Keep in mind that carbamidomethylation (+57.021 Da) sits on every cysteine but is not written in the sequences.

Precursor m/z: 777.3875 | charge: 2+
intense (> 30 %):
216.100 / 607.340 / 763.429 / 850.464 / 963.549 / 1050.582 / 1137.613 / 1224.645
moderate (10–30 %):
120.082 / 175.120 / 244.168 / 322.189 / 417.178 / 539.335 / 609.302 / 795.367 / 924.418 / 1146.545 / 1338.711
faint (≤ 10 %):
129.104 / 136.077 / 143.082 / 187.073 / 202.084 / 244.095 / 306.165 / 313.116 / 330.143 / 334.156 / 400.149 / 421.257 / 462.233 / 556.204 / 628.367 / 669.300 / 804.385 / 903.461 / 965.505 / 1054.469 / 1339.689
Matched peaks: 120.082 (Imm-F), 175.120 (y1), 202.084 (NS internal), 216.100 (b2), 313.116 (b3-NH3), 322.189 (y2), 330.143 (b3), 400.149 (b4-NH3), 417.178 (b4), 421.257 (y3), 607.340 (y4), 763.429 (y6), 850.464 (y7), 963.549 (y8), 1050.582 (y9), 1137.613 (y10), 1224.645 (y11)
Possible peptides:
  TNNSSSISGVWVFR [probable, 90%]
Theoretical neutral mass: 1552.7634 Da | Precursor mass error: -1.9 ppm | Intensity explained: 69% | Protein: Elongation factor 1-gamma (EEF1G, P26641) | Protein positions: 365-378 | Species: Homo sapiens | Observed mass: 1552.760 Da | Residues the ladder does not order: T1-N2, G9-V10

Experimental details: organism=Homo sapiens. Fragmentation technique: HCD.